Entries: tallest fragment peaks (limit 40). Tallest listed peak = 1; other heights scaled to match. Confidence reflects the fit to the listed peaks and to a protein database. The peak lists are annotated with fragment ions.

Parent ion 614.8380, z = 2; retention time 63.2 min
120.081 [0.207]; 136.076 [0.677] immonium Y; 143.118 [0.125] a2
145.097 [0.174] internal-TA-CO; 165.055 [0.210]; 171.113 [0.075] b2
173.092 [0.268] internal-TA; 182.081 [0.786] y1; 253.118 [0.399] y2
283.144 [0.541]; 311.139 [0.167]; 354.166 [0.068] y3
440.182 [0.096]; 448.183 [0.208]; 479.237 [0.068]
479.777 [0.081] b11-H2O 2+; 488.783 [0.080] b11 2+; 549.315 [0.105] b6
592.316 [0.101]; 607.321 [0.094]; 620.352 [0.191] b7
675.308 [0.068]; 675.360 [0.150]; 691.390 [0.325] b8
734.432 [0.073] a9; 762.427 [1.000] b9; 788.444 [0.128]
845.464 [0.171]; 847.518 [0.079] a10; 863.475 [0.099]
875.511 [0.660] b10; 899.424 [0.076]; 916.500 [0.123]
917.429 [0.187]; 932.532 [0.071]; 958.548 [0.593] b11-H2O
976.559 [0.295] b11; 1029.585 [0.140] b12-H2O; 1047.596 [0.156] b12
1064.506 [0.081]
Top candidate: GLLGAHAAAITAY
Match confidence: 99%
Modified residues: none; Theoretical neutral mass: 1227.6612 Da; Error: +0.2 ppm; Explained intensity: 69%; Bond coverage: 8 of 12; Measured neutral mass: 1227.661 Da; Residues whose order the peaks leave open: G1-L2, L3-H6

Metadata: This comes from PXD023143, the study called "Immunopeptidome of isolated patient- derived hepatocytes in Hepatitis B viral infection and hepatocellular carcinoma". The sample was taken from Homo sapiens. Experimental condition: extract: HLA-I bound peptides (immunoprecipitation). The peptides under study were measured in the absence of a protease digestion step. Which instrument and fragmentation? Orbitrap Fusion Lumos and HCD.